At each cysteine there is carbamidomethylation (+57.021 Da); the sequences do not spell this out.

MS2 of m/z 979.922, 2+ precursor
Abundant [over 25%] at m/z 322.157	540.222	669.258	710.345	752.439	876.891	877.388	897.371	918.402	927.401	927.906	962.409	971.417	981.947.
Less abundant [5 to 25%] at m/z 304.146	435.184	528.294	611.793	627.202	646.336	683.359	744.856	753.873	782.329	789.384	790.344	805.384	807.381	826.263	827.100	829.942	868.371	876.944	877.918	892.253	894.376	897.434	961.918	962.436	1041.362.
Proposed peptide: ESIQKDSSSTNLESMDTS [high]
Modifications: none; Formula: C76H127N21O37S; Intensity explained: 46%; Protein: Cullin-associated NEDD8-dissociated protein 1 (CAND1, Q86VP6); Organism: Homo sapiens; Observed mass: 1957.829 Da; Residues whose order the peaks leave open: E1-S9, T10-N11, M15-D16
Labelled peaks: y5 (540.222); y6 (669.258); b6-H2O (683.359); b13++ (710.345); b14-H2O++ (744.856); b14++ (753.873); y7 (782.329); b16-NH3++ (868.371); b16++ (876.891); b16++ isotope (877.388); b17-H2O++ (918.402); b17++ (927.401); b17++ isotope (927.906); b9 (962.436); precursor-NH3++ (971.417)

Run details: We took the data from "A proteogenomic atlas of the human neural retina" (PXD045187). Source organism: Homo sapiens. Conditions of this sample: material: neural retina; clinical group: healthy (no visual impairment). Peptides were generated by digestion with chymotrypsin. Measured on timsTOF Pro 2.